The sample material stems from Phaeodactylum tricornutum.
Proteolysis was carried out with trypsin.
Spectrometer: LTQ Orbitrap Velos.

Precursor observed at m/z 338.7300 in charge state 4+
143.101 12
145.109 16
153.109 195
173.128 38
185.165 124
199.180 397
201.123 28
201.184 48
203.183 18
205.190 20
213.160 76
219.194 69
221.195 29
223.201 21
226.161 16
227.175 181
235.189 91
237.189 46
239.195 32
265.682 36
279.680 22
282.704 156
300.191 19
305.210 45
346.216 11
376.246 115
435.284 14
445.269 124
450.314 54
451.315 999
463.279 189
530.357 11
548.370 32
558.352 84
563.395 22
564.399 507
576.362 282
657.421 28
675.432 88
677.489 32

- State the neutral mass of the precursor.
  1350.891 Da, calculated as (m/z − 1.00728) × 4.

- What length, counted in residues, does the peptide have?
  It contains 7 residues.

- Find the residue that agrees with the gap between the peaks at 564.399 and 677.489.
  Peak-to-peak difference 113.090; matches leucine or isoleucine (L/I), residue mass 113.084.

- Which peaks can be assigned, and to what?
  451.315  y1
564.399  y2
199.180  int. IL-CO
576.362  b3
463.279  b2
227.175  int. IL
282.704  y2++
185.165  int. LV-CO
445.269  b2-H2O
376.246  b1
675.432  b4
558.352  b3-H2O
213.160  int. LV
305.210  intact tag
173.128  int. SL-CO
677.489  y3
548.370  a3
201.123  int. SL
657.421  b4-H2O
300.191  int. SLV
226.161  y1++
435.284  a2

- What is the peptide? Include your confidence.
  (+304.21)-ASLVILK(+304.21) [0.90]